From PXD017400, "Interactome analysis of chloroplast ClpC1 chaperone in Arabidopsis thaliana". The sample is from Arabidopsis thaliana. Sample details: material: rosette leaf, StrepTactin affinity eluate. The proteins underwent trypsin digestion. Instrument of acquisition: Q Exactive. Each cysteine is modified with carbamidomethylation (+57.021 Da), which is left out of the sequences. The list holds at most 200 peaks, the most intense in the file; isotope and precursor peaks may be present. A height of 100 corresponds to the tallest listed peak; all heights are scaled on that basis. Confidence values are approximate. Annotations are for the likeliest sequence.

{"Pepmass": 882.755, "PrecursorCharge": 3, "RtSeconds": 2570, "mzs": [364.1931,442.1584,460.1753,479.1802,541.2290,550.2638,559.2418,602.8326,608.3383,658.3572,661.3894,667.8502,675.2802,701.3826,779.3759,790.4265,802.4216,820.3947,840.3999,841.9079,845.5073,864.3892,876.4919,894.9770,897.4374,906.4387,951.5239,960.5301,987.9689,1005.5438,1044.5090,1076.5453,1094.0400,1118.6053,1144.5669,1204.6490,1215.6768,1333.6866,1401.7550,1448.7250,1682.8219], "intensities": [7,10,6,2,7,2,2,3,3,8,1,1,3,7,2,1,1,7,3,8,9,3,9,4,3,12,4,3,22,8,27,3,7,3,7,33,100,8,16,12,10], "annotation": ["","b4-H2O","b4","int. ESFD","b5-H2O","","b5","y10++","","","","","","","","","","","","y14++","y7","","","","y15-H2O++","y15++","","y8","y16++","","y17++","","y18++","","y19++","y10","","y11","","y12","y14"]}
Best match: DDQTVLYESFDEPFDGRWIVSK (very high)
Mods: none
Chemical formula: C120H172N28O40
Calculated monoisotopic mass: 2645.2286 Da
Share of listed intensity explained: 49%
Neutral mass: 2645.243 Da
Stretches of unproven order: D1-Q3, S9-F10, P13-F14, G16-K22